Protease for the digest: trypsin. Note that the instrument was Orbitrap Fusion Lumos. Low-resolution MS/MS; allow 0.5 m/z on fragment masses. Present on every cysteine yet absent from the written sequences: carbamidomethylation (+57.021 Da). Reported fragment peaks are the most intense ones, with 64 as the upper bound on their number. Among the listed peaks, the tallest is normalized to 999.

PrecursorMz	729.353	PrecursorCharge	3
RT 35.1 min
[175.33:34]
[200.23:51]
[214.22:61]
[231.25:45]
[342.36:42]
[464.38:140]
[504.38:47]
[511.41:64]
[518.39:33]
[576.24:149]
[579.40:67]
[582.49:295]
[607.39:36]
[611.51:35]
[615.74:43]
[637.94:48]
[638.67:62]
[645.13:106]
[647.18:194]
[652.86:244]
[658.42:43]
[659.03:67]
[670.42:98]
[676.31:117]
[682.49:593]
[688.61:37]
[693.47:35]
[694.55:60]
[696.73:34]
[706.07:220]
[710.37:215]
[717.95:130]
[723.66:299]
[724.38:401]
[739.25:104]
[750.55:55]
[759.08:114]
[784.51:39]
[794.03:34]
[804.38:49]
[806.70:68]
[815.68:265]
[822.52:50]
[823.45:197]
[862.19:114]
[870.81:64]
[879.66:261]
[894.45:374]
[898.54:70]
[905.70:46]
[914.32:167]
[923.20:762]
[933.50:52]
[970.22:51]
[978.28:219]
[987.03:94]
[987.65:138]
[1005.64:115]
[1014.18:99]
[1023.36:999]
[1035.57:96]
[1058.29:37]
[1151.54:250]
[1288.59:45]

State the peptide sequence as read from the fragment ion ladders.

The precursor is at m/z 729.353, its charge is 3+, and its neutral mass is 2185.037 Da.

Series: y; read from: C-terminus; start: water plus a proton (19.018):
y1 175.33: +156.31 = R
y3 464.38: +289.05 = perhaps C(+57.02) + E (order unknown)
y4 579.40: +115.02 = D
y5 710.37: +130.97 = M
y6 823.45: +113.08 = L/I
y7 894.45: +71.00 = A
y8 1023.36: +128.91 = E
y9 1151.54: +128.18 = K/Q
y10 1288.59: +137.05 = H
From the last y ion to the intact peptide (MH+): 897.45 = an unresolved gap

b ladder from the N-terminus, baseline proton = 1.007:
b? 214.22: +213.21 = perhaps G + R, or N + V (order unknown)
b? 342.36: +128.14 = K/Q
b? 670.42: +328.06 = an unresolved gap
b? 784.51: +114.09 = N
b? 898.54: +114.03 = N
b? 1035.57: +137.03 = H

That gives {213.21}(K/Q){328.06}NNH(K/Q)EALMD{289.05}R; these steps do not settle the rest. Leu and Ile weigh the same, so both are written L.

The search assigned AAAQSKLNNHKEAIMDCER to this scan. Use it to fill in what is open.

213.21 Da is AAA, whose residues add up to 213.111.
328.06 Da is SKL, whose residues add up to 328.211.
289.05 Da is C[Carbamidomethyl]E, whose residues add up to 289.073.
Its calculated mass is 2185.037 Da, and the precursor gives 2185.037.

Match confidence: near certain
Fragment assignments: 175.33 -> y1+, 214.22 -> b3+, 342.36 -> b4+, 464.38 -> y3+, 518.39 -> b10++, 576.24 -> y9++, 579.40 -> y4+, 582.49 -> b11++, 637.94 -> b12-H2O++, 645.13 -> y10++, 647.18 -> b12++, 670.42 -> b7+, 682.49 -> b13++, 706.07 -> y18+++, 710.37 -> y5+, 723.66 -> precursor-H2O+++, 739.25 -> b14++, 759.08 -> y12++, 784.51 -> b8+, 815.68 -> y13++, 823.45 -> y6+, 862.19 -> b16++, 879.66 -> y14++, 894.45 -> y7+, 898.54 -> b9+, 923.20 -> y15++, 978.28 -> y16-H2O++, 987.03 -> y16++, 1023.36 -> y8+, 1035.57 -> b10+, 1058.29 -> y18++, 1151.54 -> y9+, 1288.59 -> y10+